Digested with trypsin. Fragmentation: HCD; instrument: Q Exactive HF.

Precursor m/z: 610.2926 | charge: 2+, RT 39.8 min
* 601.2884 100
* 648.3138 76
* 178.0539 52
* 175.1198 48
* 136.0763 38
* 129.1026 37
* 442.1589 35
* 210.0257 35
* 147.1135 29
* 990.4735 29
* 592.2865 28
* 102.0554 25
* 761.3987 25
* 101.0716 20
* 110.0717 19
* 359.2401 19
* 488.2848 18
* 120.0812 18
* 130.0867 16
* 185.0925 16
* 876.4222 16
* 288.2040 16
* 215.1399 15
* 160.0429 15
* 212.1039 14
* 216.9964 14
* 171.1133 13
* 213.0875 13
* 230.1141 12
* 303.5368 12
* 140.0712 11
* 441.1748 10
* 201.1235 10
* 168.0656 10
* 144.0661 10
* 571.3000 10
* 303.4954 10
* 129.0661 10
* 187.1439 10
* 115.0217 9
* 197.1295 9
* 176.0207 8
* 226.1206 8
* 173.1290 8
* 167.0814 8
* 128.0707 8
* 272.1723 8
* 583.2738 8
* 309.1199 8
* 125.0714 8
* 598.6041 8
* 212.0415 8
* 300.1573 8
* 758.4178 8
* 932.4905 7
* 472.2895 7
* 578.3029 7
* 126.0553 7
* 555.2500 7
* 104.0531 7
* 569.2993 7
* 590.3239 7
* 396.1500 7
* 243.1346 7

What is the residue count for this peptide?
Its length is 10 residues.

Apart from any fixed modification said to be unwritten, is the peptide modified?
Yes: carbamidomethylation on C6.

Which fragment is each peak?
175.1198 → y1 +R
288.2040 → y2 +L
359.2401 → y3 +A
488.2848 → y4 +E
648.3138 → y5 +C[Carbamidomethyl]
761.3987 → y6 +I
876.4222 → y7 +D
990.4735 → y8 +N
230.1141 → b2 +QT
212.1039 → b2-H2O
213.0875 → b2-NH3
441.1748 → b4-H2O
442.1589 → b4-NH3
101.0716 → a1
601.2884 → prec-H2O^2
102.0554 → Imm-E

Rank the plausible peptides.
QTNDIC[Carbamidomethyl]EALR - confident

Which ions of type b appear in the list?
b2.